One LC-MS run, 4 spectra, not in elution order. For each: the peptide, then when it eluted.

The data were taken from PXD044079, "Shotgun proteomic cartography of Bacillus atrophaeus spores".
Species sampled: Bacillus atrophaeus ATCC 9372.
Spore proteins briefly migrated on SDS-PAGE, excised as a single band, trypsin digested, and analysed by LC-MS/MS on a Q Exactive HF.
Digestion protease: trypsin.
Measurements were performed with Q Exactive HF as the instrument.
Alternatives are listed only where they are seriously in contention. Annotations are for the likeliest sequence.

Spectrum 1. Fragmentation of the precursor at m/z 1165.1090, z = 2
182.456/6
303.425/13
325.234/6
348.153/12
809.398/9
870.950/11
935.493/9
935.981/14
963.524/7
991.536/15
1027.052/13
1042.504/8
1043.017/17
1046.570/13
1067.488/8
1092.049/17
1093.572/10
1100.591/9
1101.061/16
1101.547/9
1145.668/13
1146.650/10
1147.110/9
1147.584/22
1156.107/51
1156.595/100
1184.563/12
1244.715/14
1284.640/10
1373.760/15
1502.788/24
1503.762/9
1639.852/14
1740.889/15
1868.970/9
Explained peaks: y9 (1046.570) | y10 +V (1145.668) | y11 +V (1244.715) | y12 +E (1373.760) | y13 +E (1502.788) | y14 +H (1639.852) | y15 +T (1740.889) | y15++ (870.950) | y17 +GA (1868.970) | y18++ +L (991.536) | y19++ +A (1027.052) | y20++ +F (1100.591) | b3 +EFA (348.153) | b11 (1184.563) | b19++ (1042.504) | b20++ +V (1092.049) | b8-H2O (809.398) | b10-H2O (1067.488) | precursor-H2O++ (1156.107) | precursor-NH3++ (1156.595)
Candidate: EFALGATHEEVVTSLVRDEVK
Chance of being right: 99%
RT (min): 96.1

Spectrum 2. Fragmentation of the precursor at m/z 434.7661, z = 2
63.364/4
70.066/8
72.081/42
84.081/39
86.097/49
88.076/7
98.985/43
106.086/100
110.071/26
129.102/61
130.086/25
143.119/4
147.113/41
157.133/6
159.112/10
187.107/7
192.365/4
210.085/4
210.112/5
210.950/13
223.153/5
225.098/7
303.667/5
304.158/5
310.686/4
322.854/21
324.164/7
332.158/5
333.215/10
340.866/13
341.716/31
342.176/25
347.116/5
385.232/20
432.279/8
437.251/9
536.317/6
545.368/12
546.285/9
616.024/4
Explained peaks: y1 +K (147.113) | y3 +SV (333.215) | y4 +V (432.279) | y5 +L (545.368) | y6++ +H (341.716) | y7++ +S (385.232) | b2 +VS (187.107) | b3 +H (324.164) | b4 +L (437.251) | b5 +V (536.317) | y1-H2O (129.102) | y1-NH3 (130.086) | a2 (159.112) | int(SH) (225.098) | imm. V (72.081) | imm. K-NH3 (84.081) | imm. L/I (86.097) | imm. H (110.071)
Candidate: VSHLVSVK
Chance of being right: 99%
RT (min): 23.7

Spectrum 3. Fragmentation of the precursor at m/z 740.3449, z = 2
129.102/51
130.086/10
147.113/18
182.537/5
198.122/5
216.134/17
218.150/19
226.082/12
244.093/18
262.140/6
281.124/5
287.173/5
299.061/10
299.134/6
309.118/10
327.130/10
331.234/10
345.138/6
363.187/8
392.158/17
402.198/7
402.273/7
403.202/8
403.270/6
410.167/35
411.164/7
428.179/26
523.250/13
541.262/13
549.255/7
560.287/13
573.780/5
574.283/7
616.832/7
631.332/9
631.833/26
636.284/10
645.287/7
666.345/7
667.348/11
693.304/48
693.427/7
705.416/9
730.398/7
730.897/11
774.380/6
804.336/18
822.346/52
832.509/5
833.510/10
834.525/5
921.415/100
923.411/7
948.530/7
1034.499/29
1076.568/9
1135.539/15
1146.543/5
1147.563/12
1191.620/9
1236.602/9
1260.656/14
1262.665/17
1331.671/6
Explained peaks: y1 +K (147.113) | y2 +D (262.140) | y3 +T (363.187) | y5 +GE (549.255) | y6 +S (636.284) | y7 +G (693.304) | y8 +E (822.346) | y9 +V (921.415) | y10 +I (1034.499) | y11 +T (1135.539) | y12 +T (1236.602) | b2 +EN (244.093) | b3 +T (345.138) | y1-H2O (129.102) | y1-NH3 (130.086) | y8-H2O (804.336) | b2-H2O (226.082) | b3-H2O (327.130) | b4-H2O (428.179) | b5-H2O (541.262)
Candidate: ENTTIVEGSGETDK
Chance of being right: 99%
RT (min): 36.4

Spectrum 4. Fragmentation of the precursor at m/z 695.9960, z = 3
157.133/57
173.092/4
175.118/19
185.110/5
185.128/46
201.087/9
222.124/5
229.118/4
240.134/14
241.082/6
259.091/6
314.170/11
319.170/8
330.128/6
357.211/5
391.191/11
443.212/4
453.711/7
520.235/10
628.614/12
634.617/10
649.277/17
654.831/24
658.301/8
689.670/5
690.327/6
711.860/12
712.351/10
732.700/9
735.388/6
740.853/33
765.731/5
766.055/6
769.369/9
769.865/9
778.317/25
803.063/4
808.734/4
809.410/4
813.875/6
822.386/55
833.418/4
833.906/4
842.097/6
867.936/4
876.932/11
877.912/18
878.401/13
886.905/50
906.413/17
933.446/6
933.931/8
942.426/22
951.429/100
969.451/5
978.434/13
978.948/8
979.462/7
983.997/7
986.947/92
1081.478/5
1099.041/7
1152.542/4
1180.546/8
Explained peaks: y1 +R (175.118) | y3 +SE (391.191) | y4 +E (520.235) | y5 +E (649.277) | y7 +KE (906.413) | y7++ (453.711) | y9 +FV (1152.542) | y12++ +GDR (740.853) | y13++ +Y (822.386) | y14++ +E (886.905) | y15++ +E (951.429) | y15+++ (634.617) | y16++ +A (986.947) | y16+++ (658.301) | b2 +LA (185.128) | b3 +E (314.170) | b4 +E (443.212) | b7 +YGD (778.317) | b11++ (654.831) | y13-NH3++ (813.875) | y14-NH3++ (878.401) | y15-H2O++ (942.426) | y16-NH3++ (978.434) | a2 (157.133) | int(AE-CO) (173.092) | int(AE) (201.087) | int(EE-H2O) (241.082) | int(EE) (259.091) | int(AEE) (330.128) | int(VKE) (357.211)
Candidate: LAEEYGDRFVKEEESER
Chance of being right: 99%
RT (min): 59.0